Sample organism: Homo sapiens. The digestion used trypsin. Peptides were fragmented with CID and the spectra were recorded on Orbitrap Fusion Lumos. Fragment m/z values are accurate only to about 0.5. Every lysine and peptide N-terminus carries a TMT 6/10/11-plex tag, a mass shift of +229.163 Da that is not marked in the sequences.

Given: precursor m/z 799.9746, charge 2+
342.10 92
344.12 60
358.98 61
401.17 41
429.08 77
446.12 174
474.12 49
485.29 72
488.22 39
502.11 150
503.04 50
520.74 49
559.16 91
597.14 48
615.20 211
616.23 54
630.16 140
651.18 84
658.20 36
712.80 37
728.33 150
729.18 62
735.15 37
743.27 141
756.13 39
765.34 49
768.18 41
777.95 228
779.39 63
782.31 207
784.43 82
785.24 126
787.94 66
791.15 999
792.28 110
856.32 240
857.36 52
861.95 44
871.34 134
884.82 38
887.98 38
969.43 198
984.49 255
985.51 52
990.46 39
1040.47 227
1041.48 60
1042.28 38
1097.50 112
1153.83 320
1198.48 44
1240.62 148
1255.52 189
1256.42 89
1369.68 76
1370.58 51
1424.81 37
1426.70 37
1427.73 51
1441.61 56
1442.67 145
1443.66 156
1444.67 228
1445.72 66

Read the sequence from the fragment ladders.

The precursor appears at m/z 799.9746 with charge 2+; its neutral mass is 1597.935 Da.

We read the y series from the C-terminus, starting from water plus a proton (19.018):
y 358.98: +339.96 = an unresolved gap
y 446.12: +87.14 = S
y 559.16: +113.04 = L/I
y 630.16: +71.00 = A
y 743.27: +113.11 = L/I
y 871.34: +128.07 = Q
y 984.49: +113.15 = L/I
y 1097.50: +113.01 = L/I
y 1198.48: +100.98 = T
y 1255.52: +57.04 = G
Interval from the last y ion to the full peptide (MH+): 343.42 = N with the terminal +229.16

b-ion ladder, read starting at the N-terminus, from a single proton (1.007):
b1 344.12: +343.11 = N with the terminal +229.16
b2 401.17: +57.05 = G
b3 502.11: +100.94 = T
b4 615.20: +113.09 = L/I
b5 728.33: +113.13 = L/I
b6 856.32: +127.99 = Q
b7 969.43: +113.11 = L/I
b8 1040.47: +71.04 = A
b10 1240.62: +200.15 = a gap consistent with A + E, or C + P, or L/I + S, or T + V
b12 1424.81: +184.19 = a gap consistent with A + L/I, or P + S
From the final b ion to the full peptide (MH+, water subtracted): 156.12 = R

Combined: NGTLLQLALS[184.19]R. These steps give only the mass of each gap. Mass does not tell L from I, so L stands for either.

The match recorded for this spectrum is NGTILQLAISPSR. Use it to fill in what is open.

PS weighs 184.085, for the gap of 184.19.
Calculated mass 1597.935 Da; observed 1597.935 Da.

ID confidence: 0.99
Explained peaks: 342.10 (y3-NH3), 344.12 (b1), 358.98 (y3), 401.17 (b2), 429.08 (y4-NH3), 446.12 (y4), 474.12 (a3), 502.11 (b3), 503.04 (b3 M+1), 559.16 (y5), 597.14 (b4-H2O), 615.20 (b4), 616.23 (b4 M+1), 630.16 (y6), 728.33 (b5), 729.18 (b5 M+1), 743.27 (y7), 791.15 (parent-H2O(2+)), 856.32 (b6), 857.36 (b6 M+1), 871.34 (y8), 969.43 (b7), 984.49 (y9), 985.51 (y9 M+1), 1040.47 (b8), 1041.48 (b8 M+1), 1097.50 (y10), 1198.48 (y11), 1240.62 (b10), 1255.52 (y12), 1256.42 (y12 M+1), 1424.81 (b12)